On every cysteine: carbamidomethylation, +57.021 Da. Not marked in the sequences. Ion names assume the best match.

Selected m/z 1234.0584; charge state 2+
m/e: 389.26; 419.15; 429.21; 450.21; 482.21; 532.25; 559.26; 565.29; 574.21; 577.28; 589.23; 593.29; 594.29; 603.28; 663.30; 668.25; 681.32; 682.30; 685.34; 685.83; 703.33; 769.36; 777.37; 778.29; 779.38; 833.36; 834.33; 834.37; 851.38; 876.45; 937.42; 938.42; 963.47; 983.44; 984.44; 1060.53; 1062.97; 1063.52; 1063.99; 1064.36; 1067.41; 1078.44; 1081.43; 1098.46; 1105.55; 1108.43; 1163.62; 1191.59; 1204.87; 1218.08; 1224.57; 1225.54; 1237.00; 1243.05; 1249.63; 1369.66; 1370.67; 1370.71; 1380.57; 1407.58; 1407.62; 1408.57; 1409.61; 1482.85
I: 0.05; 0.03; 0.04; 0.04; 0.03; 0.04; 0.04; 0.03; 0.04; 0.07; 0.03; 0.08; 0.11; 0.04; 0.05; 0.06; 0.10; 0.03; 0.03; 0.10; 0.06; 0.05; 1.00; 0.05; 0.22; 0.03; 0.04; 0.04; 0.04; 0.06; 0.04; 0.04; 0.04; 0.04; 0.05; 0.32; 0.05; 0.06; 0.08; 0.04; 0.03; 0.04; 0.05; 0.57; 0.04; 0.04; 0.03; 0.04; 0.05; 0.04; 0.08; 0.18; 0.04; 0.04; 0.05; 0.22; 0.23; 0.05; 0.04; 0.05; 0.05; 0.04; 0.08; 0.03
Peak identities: y3 (389.26), y4-17 (532.25), b6-18 (663.30), b6 (681.32), y12^2 (685.34), y6 (777.37), b8-18 (851.38), y7 (876.45), y17^2 (937.42), y8 (963.47), b9 (983.44), y9 (1060.53), b10-17 (1081.43), b10 (1098.46), parent-17^2 (1225.54), y12 (1369.66), y12 13C (1370.67), b13 (1407.58)
Best hit: LTESYSSTNDPPDPSVPMCTLR [strong]
Modifications: only the fixed ones
Monoisotopic mass: 2466.1043 Da
Bonds covered: 9 of 21
Measured neutral mass: 2466.102 Da
Stretches of unproven order: L1-Y5, S7-N9, P11-D13, P17-C19, T20-R22

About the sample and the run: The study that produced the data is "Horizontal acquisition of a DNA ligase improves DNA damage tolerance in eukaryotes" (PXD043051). This sample is of Adineta vaga origin. Conditions of this sample: material: whole animal soluble protein extract. Protein cleavage by trypsin. What were the spectra measured on? timsTOF Pro.